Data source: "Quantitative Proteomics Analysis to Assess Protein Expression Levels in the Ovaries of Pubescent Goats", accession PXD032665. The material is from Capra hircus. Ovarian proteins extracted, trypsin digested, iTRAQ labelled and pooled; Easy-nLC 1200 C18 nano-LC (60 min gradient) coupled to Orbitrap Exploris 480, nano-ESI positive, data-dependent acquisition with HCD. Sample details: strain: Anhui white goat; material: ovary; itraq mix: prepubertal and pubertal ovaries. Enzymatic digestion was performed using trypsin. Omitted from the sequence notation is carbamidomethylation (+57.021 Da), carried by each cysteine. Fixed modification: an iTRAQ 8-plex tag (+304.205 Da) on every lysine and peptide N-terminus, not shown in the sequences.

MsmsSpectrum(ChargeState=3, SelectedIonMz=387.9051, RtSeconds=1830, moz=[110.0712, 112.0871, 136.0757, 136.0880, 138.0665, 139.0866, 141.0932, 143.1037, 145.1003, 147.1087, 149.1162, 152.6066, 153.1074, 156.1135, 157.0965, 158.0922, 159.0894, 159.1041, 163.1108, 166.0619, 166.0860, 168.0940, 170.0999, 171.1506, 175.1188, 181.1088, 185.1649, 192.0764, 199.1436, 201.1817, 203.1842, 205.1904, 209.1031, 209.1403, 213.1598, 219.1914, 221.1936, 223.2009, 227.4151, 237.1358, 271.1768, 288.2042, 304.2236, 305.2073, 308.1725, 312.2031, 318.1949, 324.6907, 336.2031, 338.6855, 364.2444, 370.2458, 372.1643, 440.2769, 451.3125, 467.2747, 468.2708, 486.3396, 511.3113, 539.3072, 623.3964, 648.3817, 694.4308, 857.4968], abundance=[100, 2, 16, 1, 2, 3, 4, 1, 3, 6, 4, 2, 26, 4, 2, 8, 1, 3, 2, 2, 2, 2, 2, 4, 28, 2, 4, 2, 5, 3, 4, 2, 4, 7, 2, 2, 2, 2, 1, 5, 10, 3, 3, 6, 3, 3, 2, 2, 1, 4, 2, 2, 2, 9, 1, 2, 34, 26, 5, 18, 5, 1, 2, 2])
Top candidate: YAHVVLR (prob. 0.98)
Molecular formula: C47[13C]7H88N15[15N]O12; Precursor neutral mass: 1160.693 Da; Order taken from the database: none
Fragment assignments:
175.1188: y1
288.2042: y2
486.3396: y4
623.3964: y5
312.2031: y5++
694.4308: y6
468.2708: b1
539.3072: b2
338.6855: b3++
158.0922: y1-NH3
271.1768: y2-NH3
370.2458: y3-NH3
440.2769: a1
511.3113: a2
648.3817: a3
171.1506: int VV-CO
181.1088: int AH-CO
185.1649: int VL-CO
199.1436: int VV
209.1031: int AH
209.1403: int HV-CO
213.1598: int VL
237.1358: int HV
308.1725: int AHV
336.2031: int HVV
110.0712: Imm-H
112.0871: Imm-R-NH3
136.0757: Imm-Y